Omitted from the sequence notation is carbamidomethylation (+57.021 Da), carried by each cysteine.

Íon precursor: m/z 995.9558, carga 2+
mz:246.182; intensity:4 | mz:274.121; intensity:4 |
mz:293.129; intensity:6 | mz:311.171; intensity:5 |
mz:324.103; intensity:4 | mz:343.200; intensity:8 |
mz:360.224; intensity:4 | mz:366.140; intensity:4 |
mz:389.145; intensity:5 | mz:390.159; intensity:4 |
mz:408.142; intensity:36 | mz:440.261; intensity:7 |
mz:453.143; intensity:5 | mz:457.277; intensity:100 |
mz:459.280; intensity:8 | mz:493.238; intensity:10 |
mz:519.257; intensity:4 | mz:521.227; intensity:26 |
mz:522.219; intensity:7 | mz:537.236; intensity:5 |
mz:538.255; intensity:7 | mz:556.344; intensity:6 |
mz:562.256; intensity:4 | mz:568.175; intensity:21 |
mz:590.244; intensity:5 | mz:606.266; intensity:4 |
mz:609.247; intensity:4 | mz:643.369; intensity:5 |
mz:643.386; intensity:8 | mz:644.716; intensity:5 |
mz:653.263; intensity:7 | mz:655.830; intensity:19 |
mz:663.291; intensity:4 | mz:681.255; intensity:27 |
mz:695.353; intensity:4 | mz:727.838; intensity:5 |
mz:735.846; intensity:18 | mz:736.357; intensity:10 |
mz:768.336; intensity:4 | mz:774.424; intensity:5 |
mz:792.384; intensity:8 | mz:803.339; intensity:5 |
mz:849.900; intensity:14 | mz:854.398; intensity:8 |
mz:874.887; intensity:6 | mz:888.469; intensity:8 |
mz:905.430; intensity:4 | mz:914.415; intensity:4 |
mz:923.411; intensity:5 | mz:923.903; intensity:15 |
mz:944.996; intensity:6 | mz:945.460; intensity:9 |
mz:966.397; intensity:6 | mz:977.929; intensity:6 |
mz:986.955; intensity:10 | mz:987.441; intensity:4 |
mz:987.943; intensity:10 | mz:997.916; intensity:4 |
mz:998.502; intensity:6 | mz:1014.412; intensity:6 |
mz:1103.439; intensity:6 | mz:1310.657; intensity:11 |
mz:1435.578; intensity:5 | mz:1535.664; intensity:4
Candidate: YEDICPSTHNMSVPNVK
P(correct): 99%
Modified residues: only the fixed ones | Elemental formula: C84H131N23O29S2 | Calculated monoisotopic mass: 1989.8924 Da | Precursor error: +2.3 ppm | Explained intensity: 60% | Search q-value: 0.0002 | Neutral mass: 1989.897 Da | Order not shown by the fragments: P6-T8, V16-K17
Peaks accounted for:
y2: 246.182
int. IC: 274.121
int. VPN: 311.171
y3-17: 343.200
y3: 360.224
b3: 408.142
y4: 457.277
b4: 521.227
y5: 556.344
b10(2+): 609.247
y6: 643.369
a5: 653.263
y12(2+): 655.830
b5: 681.255
y13(2+): 735.846
y7: 774.424
y14(2+): 792.384
y15(2+): 849.900
y8: 888.469
y16-18(2+): 905.430
y16(2+): 914.415
b8: 966.397
precursor-18(2+): 986.955
precursor-17(2+): 987.441
b9: 1103.439
y12: 1310.657
b12: 1435.578

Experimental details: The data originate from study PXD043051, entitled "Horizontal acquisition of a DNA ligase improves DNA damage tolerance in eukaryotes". Species sampled: Adineta vaga. Sample conditions: material: whole animal soluble protein extract. The digestion used trypsin. The instrument was timsTOF Pro.